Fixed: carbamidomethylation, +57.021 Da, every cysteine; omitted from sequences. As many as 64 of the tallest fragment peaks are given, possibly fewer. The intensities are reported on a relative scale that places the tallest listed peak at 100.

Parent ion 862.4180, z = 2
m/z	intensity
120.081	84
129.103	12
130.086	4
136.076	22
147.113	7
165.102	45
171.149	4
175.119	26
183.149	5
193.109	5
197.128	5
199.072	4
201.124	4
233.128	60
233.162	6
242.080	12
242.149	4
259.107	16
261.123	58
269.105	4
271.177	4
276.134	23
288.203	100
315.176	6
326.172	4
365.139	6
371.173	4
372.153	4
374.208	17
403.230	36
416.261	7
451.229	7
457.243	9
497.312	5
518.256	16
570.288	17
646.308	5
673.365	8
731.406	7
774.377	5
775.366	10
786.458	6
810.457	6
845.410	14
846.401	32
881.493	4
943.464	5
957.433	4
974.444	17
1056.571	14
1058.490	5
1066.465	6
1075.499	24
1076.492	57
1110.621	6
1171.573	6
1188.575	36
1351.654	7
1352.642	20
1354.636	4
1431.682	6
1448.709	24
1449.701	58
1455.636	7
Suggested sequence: FQPYLTEAQENDLR (secure, 99%)
Theoretical neutral mass: 1722.8213 Da
Precursor error: +0.1 ppm
Matched intensity: 57%
From protein: Fructose-bisphosphate aldolase (P53442)
Residues: 4-17
Organism: Schistosoma mansoni
Observed mass: 1722.821 Da
Ion assignments:
mz,ion
120.081,immonium F
136.076,immonium Y
175.119,y1
233.128,int. PY-CO
259.107,b2-NH3
261.123,int. PY
271.177,y2-NH3
276.134,b2
288.203,y2
372.153,int. QEN
374.208,int. PYL
403.230,y3
646.308,y5
774.377,y6
845.410,y7
957.433,y8-NH3
974.444,y8
1058.490,y9-NH3
1075.499,y9
1171.573,y10-NH3
1188.575,y10
1351.654,y11
1431.682,y12-NH3
1448.709,y12

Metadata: The sample was sourced from Schistosoma mansoni. Sample details: material: male posterior third (back end); time: adult, 45 days after mouse infection; sex: male. Protein digestion was performed with trypsin.